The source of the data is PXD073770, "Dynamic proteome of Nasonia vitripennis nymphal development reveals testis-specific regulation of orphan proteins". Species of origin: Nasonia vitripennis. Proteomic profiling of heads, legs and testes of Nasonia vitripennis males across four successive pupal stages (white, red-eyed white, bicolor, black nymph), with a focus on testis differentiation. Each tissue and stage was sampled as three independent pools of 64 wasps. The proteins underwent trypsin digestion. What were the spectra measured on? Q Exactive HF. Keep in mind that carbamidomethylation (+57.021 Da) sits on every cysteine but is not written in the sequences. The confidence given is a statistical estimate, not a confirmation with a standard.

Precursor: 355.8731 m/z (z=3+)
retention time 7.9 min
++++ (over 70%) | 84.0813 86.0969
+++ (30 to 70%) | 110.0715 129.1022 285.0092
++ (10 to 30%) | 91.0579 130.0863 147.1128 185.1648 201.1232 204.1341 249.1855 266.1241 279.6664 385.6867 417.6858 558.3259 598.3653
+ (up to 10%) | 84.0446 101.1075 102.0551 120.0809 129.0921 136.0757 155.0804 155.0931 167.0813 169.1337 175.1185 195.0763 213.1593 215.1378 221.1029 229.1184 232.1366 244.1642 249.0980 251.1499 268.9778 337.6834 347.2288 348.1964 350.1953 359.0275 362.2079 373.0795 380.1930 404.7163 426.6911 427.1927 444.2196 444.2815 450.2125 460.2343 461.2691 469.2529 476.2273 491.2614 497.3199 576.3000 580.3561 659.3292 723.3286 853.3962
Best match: KLEHPVNTK
Confidence in the match: very high, 99%
Chemical formula: C47H80N14O14
Bond coverage: 5 of 8
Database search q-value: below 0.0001
Protein's organism: Nasonia vitripennis
Precursor neutral mass: 1064.597 Da
Annotated peaks:
147.1128 y1
362.2079 y3
461.2691 y4
558.3259 y5
279.6664 y5^2
348.1964 y6^2
129.1022 y1-H2O
130.0863 y1-NH3
491.2614 b4-NH3
101.1075 a1
350.1953 parent-NH3^3
380.1930 internal LEH
84.0446 immonium E-H2O
84.0813 immonium K-NH3
86.0969 immonium L/I
102.0551 immonium E
110.0715 immonium H